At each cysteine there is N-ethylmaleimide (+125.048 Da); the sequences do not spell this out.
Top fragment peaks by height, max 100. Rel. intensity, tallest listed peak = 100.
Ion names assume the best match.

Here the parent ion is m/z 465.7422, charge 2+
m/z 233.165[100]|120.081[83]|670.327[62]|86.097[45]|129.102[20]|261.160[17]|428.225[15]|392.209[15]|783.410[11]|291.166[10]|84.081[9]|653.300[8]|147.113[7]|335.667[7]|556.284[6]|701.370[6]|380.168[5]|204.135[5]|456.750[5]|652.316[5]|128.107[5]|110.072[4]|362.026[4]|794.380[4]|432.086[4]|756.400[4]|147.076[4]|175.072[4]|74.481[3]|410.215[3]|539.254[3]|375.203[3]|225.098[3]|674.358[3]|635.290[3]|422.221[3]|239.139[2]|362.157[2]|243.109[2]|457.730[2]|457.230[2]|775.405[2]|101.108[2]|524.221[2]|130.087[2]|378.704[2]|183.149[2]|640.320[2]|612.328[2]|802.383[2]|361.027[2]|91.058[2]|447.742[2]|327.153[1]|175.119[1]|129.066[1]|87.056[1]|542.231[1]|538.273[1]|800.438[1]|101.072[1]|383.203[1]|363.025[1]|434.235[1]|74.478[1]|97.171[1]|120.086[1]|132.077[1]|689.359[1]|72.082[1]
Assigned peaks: {"Imm-K-NH3": 84.081, "Imm-L/I": 86.097, "Imm-N": 87.056, "Imm-Q": 101.072, "Imm-K": 101.108, "Imm-H": 110.072, "Imm-F": 120.081, "y1-H2O": 129.102, "y1-NH3": 130.087, "y1": 147.113, "y2": 204.135, "int HS": 225.098, "a2": 233.165, "int NQ": 243.109, "b2": 261.160, "y3": 291.166, "y6-NH3^2": 327.153, "y6^2": 335.667, "b3": 375.203, "int NQH": 380.168, "y7-H2O^2": 383.203, "y7^2": 392.209, "y4-H2O": 410.215, "y4": 428.225, "precursor-NH3^2": 457.230, "precursor-NH3^2+i": 457.730, "y5-H2O": 538.273, "y5-NH3": 539.254, "y5": 556.284, "a5": 612.328, "b5": 640.320, "y6-H2O": 652.316, "y6-NH3": 653.300, "y6": 670.327, "y7": 783.410}
Best candidate: FINQHSGK [99%]
Modifications: none | Monoisotopic mass: 929.4719 Da | Precursor mass error: -2.2 ppm | Share of listed intensity explained: 85% | Bond coverage: 7 of 7 | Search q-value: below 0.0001 | Protein's organism: Drosophila melanogaster | Order taken from the database: none

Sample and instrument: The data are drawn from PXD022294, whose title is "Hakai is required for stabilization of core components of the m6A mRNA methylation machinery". Organism(s): Drosophila melanogaster. Sample details: strain: S2R+; material: cells; genotype: control knockdown (lacZ dsRNA). For digestion, trypsin was used. Acquired on Q Exactive Plus with HCD.